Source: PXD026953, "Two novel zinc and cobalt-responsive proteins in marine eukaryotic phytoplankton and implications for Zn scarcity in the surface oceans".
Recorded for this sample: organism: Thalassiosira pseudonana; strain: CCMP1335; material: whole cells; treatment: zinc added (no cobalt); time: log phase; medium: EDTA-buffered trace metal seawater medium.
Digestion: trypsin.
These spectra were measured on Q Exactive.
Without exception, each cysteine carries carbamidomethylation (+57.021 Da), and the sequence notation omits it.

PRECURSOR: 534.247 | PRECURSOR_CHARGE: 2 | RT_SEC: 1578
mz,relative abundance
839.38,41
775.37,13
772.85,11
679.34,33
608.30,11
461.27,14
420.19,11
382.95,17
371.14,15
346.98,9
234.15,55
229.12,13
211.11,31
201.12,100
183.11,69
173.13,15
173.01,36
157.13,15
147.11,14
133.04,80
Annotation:
133.04  imm C(cam)
147.11  y1
201.12  a2
211.11  b2-H2O
229.12  b2
234.15  y2
371.14  b3-H2O
420.19  y7^2
461.27  y4
608.30  y5
679.34  y6
775.37  y7-CH4SO
839.38  y7
Proposed sequence: EVCAM(ox)QVSK (very strong, 99%)
Molecular formula: C42H74N12O16S2
Theoretical neutral mass: 1066.4787 Da
Explained intensity: 71%
Bond coverage: 6 of 8
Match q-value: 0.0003
Source protein: Triosephosphate isomerase (TPI3, B8C8U5)
Position in protein: 83-91
Residues the ladder does not order: E1-V2, Q6-V7